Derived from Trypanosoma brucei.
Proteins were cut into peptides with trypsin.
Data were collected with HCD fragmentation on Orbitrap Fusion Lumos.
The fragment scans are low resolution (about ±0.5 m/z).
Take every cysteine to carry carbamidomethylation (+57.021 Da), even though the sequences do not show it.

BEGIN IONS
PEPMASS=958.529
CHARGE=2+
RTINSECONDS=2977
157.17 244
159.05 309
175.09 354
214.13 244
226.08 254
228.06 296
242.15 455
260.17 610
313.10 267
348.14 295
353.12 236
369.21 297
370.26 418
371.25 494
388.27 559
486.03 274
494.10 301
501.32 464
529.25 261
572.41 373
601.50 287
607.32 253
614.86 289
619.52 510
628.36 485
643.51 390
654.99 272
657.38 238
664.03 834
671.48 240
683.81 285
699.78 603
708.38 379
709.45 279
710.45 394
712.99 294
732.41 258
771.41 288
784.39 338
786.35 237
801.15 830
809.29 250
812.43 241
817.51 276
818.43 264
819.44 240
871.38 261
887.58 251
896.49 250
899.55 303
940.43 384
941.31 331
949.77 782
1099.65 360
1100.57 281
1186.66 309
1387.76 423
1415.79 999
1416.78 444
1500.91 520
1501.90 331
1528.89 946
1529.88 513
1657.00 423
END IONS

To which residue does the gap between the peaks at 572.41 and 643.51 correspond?
Measured gap 71.10 versus residue mass 71.04: a match to alanine (A).

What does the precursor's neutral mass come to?
Neutral mass: 1915.043 Da; formula: (m/z − 1.00728) × 2.

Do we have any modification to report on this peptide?
Modifications to report: none.

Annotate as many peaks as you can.
* 242.15 = y2-H2O
* 260.17 = y2
* 370.26 = y3-H2O
* 388.27 = y3
* 501.32 = y4
* 529.25 = b5
* 572.41 = y5
* 643.51 = y6
* 708.38 = b14++
* 771.41 = b7
* 801.15 = y15++
* 817.51 = y8
* 899.55 = b8
* 949.77 = parent-H2O++
* 1099.65 = b10
* 1100.57 = b10 M+1
* 1186.66 = b11
* 1387.76 = y13
* 1415.79 = b14
* 1416.78 = b14 M+1
* 1528.89 = b15
* 1529.88 = b15 M+1
* 1657.00 = b16

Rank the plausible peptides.
LSDGREIQSLSSAAIQLK
Probability correct: 99%

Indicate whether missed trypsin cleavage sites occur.
1 missed: after R5.

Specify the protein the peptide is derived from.
Uncharacterized protein (Tb10.26.0630, Q389K6), residues 781 to 798.